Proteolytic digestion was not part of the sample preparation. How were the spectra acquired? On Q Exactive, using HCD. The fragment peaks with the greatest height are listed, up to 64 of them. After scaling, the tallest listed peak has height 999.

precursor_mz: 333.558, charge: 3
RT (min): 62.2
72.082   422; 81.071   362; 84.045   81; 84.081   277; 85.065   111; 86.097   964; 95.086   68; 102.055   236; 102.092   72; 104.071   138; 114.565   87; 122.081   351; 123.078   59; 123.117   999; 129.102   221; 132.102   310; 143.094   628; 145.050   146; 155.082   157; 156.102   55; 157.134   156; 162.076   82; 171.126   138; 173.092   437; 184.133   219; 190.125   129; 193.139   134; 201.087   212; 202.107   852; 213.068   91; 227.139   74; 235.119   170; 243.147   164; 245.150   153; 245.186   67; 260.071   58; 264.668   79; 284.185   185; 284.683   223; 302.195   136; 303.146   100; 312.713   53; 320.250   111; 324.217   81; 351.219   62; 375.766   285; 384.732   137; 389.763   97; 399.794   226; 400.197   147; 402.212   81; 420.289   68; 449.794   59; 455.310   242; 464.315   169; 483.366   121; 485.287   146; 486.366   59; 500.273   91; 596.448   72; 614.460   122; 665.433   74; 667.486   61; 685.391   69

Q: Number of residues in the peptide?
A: Number of residues: 9.

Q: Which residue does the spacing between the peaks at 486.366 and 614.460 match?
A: That is a gap of 128.094, so it matches lysine (K) (residue mass 128.095).

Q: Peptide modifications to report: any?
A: Negative.

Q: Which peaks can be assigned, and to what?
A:
132.102: y1
245.186: y2
486.366: y4
614.460: y5
399.794: y7++
464.315: y8++
201.087: b2
455.310: y8-H2O++
173.092: a2
483.366: LKKL internal
84.045: E-H2O immonium
84.081: K-NH3 immonium
86.097: L/I immonium
102.055: E immonium

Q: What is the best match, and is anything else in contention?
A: AEALKKLIL
Chance of being right: 99%

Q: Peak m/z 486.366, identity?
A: mz=486.366; ion=y4; description=the last 4 residues (KLIL), charge 1+

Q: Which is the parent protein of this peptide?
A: DNA replication licensing factor MCM4 (MCM4, P33991), residues 802 to 810.

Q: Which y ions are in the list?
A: y1, y2, y4, y5, y7 and y8.